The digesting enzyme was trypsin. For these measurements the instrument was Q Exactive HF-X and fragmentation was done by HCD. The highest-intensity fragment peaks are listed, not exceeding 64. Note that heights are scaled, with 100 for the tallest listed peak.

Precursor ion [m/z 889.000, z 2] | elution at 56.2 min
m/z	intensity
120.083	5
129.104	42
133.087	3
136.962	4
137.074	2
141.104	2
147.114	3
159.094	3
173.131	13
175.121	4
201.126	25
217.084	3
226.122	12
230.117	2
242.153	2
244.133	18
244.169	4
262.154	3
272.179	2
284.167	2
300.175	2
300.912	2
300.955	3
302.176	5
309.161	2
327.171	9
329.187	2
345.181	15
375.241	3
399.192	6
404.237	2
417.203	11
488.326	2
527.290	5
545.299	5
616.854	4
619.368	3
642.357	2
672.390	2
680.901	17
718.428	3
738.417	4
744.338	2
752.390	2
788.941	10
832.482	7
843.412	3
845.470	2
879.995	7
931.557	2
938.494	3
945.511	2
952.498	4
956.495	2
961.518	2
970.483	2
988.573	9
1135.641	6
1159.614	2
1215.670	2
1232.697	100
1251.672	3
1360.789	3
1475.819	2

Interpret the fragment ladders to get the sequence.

Precursor m/z 889.000, charge 2+, neutral mass 1775.985 Da.

The y series goes from the C-terminus, and its starting value is water plus a proton (19.018):
y1 175.121: +156.103 = R
y2 262.154: +87.033 = S
y3 375.241: +113.087 = L/I
y4 488.326: +113.085 = L/I
y5 619.368: +131.042 = M
y6 718.428: +99.060 = V
y7 832.482: +114.054 = N
y8 931.557: +99.075 = V
y9 988.573: +57.016 = G
y10 1135.641: +147.068 = F
y11 1232.697: +97.056 = P
y12 1360.789: +128.092 = K
y13 1475.819: +115.030 = D
MH+ exceeds the last y ion by 301.17, corresponding to an open gap

b-ion ladder, read starting at the N-terminus, from a single proton (1.007):
b2 201.126: +200.119 = possibly L/I + S, or T + V (order not shown)
b3 302.176: +101.050 = T
b4 417.203: +115.027 = D
b5 545.299: +128.096 = K
b6 642.357: +97.058 = P
b? 945.511: +303.154 = possibly F + R, or M(+15.99) + R (order not shown)

What the steps support is <200.119>TDKPFGVNVMLLSR; they leave the rest open. Each L may be isoleucine.

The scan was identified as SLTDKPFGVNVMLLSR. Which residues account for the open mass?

Gap 200.119 -> SL (200.116)
The peptide's calculated mass is 1775.960 Da.

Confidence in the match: 99%
Ions assigned: {"175.121": "y1", "262.154": "y2", "375.241": "y3", "488.326": "y4", "619.368": "y5", "718.428": "y6", "832.482": "y7", "931.557": "y8", "988.573": "y9", "1135.641": "y10", "1232.697": "y11", "616.854": "y11²⁺", "1360.789": "y12", "680.901": "y12²⁺", "1475.819": "y13", "738.417": "y13²⁺", "788.941": "y14²⁺", "201.126": "b2", "302.176": "b3", "417.203": "b4", "545.299": "b5", "642.357": "b6", "945.511": "b9", "1215.670": "y11-NH3", "672.390": "y12-NH3²⁺", "284.167": "b3-H2O", "399.192": "b4-H2O", "527.290": "b5-H2O", "173.131": "a2", "879.995": "parent-H2O²⁺", "217.084": "internal-TD", "244.133": "internal-DK", "327.171": "internal-TDK-H2O", "345.181": "internal-TDK", "120.083": "immonium F"}